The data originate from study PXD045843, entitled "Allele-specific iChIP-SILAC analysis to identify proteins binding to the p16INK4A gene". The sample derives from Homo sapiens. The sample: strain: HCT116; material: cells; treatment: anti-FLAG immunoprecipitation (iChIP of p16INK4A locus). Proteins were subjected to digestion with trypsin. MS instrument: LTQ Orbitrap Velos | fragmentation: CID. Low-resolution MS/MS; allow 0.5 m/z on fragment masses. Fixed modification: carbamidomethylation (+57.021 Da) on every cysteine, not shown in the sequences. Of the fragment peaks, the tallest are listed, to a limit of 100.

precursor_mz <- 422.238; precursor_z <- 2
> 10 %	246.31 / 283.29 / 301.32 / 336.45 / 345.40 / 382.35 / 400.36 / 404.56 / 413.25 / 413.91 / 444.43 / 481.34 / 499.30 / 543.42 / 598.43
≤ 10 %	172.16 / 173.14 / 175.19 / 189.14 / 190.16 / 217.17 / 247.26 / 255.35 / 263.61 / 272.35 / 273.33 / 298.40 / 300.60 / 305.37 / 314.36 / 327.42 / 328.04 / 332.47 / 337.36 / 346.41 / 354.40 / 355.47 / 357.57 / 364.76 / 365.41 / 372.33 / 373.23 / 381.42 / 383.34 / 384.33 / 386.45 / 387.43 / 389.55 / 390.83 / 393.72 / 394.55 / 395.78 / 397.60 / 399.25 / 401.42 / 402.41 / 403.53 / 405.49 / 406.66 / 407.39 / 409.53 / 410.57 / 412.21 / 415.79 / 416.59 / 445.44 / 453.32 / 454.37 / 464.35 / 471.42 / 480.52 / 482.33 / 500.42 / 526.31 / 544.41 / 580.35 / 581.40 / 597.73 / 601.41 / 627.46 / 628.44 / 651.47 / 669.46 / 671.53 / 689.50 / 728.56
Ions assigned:
444.43 → b4
345.40 → b3
400.36 → y4
413.25 → precursor-H2O++
499.30 → y5
246.31 → y2
382.35 → y4-H2O
598.43 → b6
481.34 → y5-H2O
175.19 → y1
580.35 → b6-H2O
669.46 → b7
627.46 → y6
445.44 → b4 M+1
401.42 → y4 M+1
217.17 → b2
651.47 → b7-H2O
500.42 → y5 M+1
628.44 → y6 M+1
Best match: ESKVPGAR, firm, 98%
Modified residues: none; Chemical formula: C35H62N12O12; Calculated mass: 842.4610 Da; Share of listed intensity explained: 55%; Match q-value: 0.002; Protein match: Centrosomal protein of 41 kDa (CEP41, Q9BYV8); Species: Homo sapiens; Precursor neutral mass: 842.461 Da; Order not shown by the fragments: E1-S2, P5-G6